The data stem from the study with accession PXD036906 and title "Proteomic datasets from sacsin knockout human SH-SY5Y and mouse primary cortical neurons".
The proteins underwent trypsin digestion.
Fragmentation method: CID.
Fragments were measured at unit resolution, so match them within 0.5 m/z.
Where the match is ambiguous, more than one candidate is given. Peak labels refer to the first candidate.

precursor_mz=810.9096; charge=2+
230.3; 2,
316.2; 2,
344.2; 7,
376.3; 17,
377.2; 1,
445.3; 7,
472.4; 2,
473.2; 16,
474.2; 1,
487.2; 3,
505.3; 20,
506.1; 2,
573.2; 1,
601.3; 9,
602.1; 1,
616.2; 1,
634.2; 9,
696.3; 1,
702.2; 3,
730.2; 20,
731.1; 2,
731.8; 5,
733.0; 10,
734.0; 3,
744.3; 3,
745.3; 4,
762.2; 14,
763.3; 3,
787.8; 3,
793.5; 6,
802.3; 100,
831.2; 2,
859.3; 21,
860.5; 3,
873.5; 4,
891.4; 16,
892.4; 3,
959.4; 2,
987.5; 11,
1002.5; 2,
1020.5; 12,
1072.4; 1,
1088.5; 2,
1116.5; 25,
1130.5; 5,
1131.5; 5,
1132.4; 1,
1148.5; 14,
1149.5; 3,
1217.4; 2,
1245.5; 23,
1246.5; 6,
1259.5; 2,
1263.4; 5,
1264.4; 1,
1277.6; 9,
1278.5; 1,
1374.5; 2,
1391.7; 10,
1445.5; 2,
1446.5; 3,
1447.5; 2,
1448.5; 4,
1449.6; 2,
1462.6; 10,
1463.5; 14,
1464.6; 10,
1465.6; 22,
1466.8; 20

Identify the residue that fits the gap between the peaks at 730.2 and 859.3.
It works out to 129.1, which fits glutamate (E) (residue mass 129.0).

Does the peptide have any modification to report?
Yes, it is modified: a TMT 6/10/11-plex tag on the N-terminus and a TMT 6/10/11-plex tag on K9.

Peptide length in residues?
9 residues.

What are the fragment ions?
376.3 = y1+, 505.3 = y2+, 634.2 = y3+, 762.2 = y4+, 891.4 = y5+, 1020.5 = y6+, 1148.5 = y7+, 1277.6 = y8+, 344.2 = b1+, 473.2 = b2+, 601.3 = b3+, 730.2 = b4+, 859.3 = b5+, 987.5 = b6+, 1116.5 = b7+, 1245.5 = b8+, 487.2 = y2-H2O+, 744.3 = y4-H2O+, 745.3 = y4-NH3+, 873.5 = y5-H2O+, 1002.5 = y6-H2O+, 1130.5 = y7-H2O+, 1131.5 = y7-NH3+, 1259.5 = y8-H2O+, 316.2 = a1+, 445.3 = a2+, 802.3 = p-H2O++, 377.2 = y1+ isotope, 474.2 = b2+ isotope, 506.1 = y2+ isotope, 602.1 = b3+ isotope, 731.1 = b4+ isotope, 763.3 = y4+ isotope, 860.5 = b5+ isotope, 892.4 = y5+ isotope, 1132.4 = y7-NH3+ isotope, 1149.5 = y7+ isotope, 1246.5 = b8+ isotope, 1278.5 = y8+ isotope

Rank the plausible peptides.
{"[TMT6plex]-NEQEEQEEK[TMT6plex]": 0.99}

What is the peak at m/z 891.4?
The peak at m/z 891.4 is the ion y5+, which here means the last 5 residues (EQEEK), charge 1+.

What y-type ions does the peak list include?
y1, y2, y3, y4, y5, y6, y7 and y8.

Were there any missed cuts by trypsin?
The peptide contains none.

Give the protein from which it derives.
Phosphatase and actin regulator 1 (Phactr1, Q2M3X8), residues 485 to 493.